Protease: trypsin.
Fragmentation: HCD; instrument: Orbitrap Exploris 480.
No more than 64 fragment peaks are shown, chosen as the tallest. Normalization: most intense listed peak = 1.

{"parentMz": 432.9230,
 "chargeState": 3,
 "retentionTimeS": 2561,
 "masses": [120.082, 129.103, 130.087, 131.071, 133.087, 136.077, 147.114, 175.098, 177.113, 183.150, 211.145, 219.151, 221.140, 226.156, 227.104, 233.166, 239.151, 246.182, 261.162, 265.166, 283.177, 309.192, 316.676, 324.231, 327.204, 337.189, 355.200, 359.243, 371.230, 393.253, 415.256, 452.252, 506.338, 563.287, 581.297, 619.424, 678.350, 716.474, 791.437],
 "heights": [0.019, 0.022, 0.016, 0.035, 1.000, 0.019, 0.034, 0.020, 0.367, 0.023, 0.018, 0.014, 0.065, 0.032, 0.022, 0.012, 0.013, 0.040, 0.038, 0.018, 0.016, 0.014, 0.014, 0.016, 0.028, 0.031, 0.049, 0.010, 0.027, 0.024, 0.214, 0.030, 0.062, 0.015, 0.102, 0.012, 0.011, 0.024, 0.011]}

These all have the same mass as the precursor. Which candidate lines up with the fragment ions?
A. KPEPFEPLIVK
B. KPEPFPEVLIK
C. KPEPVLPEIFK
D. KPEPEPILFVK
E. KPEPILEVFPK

D, KPEPEPILFVK. Count the b and y ions that match: 5 for A, 4 for B, 4 for C, 12 for D and 4 for E.

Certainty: very high, 99%
Assignments: 147.114 = y(1), 246.182 = y(2), 393.253 = y(3), 506.338 = y(4), 619.424 = y(5), 716.474 = y(6), 226.156 = b(2), 355.200 = b(3), 452.252 = b(4), 581.297 = b(5), 678.350 = b(6), 791.437 = b(7), 129.103 = y(1)-H2O, 130.087 = y(1)-NH3, 337.189 = b(3)-H2O, 563.287 = b(5)-H2O, 327.204 = a(3), 324.231 = int(PIL), 120.082 = immonium F